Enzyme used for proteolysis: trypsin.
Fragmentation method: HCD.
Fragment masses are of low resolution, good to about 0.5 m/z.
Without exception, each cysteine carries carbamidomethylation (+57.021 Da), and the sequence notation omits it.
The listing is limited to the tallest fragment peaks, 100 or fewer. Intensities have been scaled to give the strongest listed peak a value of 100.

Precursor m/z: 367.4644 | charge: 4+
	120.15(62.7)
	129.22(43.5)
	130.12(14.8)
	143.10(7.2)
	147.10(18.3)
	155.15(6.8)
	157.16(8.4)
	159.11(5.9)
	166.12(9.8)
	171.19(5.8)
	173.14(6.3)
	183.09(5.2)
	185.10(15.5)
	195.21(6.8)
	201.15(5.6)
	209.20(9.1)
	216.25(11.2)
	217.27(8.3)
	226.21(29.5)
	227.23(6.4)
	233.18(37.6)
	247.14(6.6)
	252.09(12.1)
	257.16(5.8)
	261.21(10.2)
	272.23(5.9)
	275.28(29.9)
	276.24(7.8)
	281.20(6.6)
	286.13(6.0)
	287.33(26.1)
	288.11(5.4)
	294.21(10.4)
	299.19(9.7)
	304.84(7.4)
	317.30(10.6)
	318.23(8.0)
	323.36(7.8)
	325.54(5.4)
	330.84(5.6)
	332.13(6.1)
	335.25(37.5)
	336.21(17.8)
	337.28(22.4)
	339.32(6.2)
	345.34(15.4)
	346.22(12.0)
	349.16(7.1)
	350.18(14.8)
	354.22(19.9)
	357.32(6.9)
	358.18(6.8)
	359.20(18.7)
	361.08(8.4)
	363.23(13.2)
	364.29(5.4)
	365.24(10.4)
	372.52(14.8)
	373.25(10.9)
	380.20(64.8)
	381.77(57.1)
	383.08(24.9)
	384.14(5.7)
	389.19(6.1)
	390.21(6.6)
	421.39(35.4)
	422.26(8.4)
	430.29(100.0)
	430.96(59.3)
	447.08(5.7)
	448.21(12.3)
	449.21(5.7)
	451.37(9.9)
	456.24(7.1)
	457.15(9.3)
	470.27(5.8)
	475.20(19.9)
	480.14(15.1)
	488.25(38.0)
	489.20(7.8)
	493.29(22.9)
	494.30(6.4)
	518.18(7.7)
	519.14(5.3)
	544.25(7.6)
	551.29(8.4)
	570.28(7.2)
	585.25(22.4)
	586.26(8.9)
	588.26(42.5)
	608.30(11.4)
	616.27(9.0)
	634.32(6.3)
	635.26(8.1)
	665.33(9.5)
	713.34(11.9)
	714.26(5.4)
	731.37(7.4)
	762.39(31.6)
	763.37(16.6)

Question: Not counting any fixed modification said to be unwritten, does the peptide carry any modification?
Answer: The answer is no.

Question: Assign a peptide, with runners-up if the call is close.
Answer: KPPGLDPPFKDKK, near certain, 99%

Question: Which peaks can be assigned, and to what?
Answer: [(147.10, "y1"), (275.28, "y2"), (390.21, "y3"), (665.33, "y5"), (762.39, "y6"), (381.77, "y6^2+"), (430.29, "y7^2+"), (488.25, "y8^2+"), (544.25, "y9^2+"), (226.21, "b2"), (380.20, "b4"), (493.29, "b5"), (608.30, "b6"), (257.16, "y2-H2O"), (475.20, "b9^2+ or b5-H2O"), (120.15, "immonium F"), (494.30, "b5 isotope"), (763.37, "y6 isotope")]

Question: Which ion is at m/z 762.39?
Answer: m/z 762.39 is assigned as y6, that is, the last 6 residues (PFKDKK), charge 1+.

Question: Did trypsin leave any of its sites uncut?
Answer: Missed after K10 and K12; count 2.